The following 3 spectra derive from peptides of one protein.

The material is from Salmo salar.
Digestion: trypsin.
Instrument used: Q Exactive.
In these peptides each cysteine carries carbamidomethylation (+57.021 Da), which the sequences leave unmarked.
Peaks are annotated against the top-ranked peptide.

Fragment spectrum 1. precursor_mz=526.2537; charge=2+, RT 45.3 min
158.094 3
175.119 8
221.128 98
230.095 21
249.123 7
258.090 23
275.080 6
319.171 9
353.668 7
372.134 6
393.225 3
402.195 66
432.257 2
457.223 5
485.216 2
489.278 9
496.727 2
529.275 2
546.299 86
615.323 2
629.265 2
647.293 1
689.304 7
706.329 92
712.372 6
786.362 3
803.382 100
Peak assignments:
mz,ion
158.094,y1-NH3
175.119,y1
221.128,a2
230.095,int PC-CO
249.123,b2
258.090,int PC
275.080,int CGG
319.171,y3
353.668,y7++
372.134,int PCGG
402.195,y8++
432.257,y4
485.216,int PCGGI
489.278,y5
529.275,y6-NH3
546.299,y6
689.304,y7-NH3
706.329,y7
786.362,y8-NH3
803.382,y8
Suggested sequence: TFPCGGISGR (almost certain)

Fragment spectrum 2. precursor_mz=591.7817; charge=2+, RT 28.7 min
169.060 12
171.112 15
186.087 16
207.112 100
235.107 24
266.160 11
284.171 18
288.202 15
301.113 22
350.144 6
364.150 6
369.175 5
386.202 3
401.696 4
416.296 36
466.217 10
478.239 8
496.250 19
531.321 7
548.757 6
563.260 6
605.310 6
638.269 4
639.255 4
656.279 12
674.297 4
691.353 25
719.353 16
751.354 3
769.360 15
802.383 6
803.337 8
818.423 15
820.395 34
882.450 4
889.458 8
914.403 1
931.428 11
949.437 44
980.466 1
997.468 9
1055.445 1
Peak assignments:
mz,ion
169.060,b2-NH3
186.087,b2
266.160,y2-H2O
284.171,y2
301.113,b3
350.144,int PDH
478.239,y4-H2O
496.250,y4
638.269,y5-H2O
639.255,y5-NH3
656.279,y5
751.354,y6-H2O
769.360,y6
882.450,y7
997.468,y8
Suggested sequence: GQDILCPDHK (almost certain)

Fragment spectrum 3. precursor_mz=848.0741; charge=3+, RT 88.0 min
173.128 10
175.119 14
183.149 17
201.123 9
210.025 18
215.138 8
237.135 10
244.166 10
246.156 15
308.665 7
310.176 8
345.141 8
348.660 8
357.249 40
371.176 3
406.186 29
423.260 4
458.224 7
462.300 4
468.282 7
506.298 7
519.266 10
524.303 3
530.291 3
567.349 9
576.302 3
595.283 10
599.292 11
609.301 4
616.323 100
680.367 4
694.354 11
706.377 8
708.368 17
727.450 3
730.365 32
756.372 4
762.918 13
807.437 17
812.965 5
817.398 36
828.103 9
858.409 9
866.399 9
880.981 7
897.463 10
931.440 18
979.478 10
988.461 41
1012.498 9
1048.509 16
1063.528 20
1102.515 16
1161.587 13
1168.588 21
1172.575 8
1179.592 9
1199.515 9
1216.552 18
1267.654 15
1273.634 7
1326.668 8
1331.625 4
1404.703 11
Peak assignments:
mz,ion
173.128,a2
175.119,y1
201.123,b2
237.135,int HV
246.156,y2
308.665,y5++
345.141,int SGAE
371.176,int PLC
406.186,y3
458.224,b5
519.266,y4
599.292,y5-NH3
616.323,y5
680.367,a7
708.368,b7
730.365,y6
807.437,b8
817.398,y7
931.440,y8
979.478,b10
988.461,y9
1048.509,b11-H2O
1161.587,b12-H2O
1179.592,b12
1199.515,y11-NH3
1216.552,y11
1326.668,b13
Suggested sequence: ISGAEIHVGDSLFNNGNSNPLCAR (almost certain)

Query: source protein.
Uncharacterized protein isoform X1 (LOC106605344, A0A1S3RWS0).

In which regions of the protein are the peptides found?
GQDILCPDHK (346-355), ISGAEIHVGDSLFNNGNSNPLCAR (433-456), TFPCGGISGR (467-476).

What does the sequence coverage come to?
covered=44; length=530 residues; coverage=8%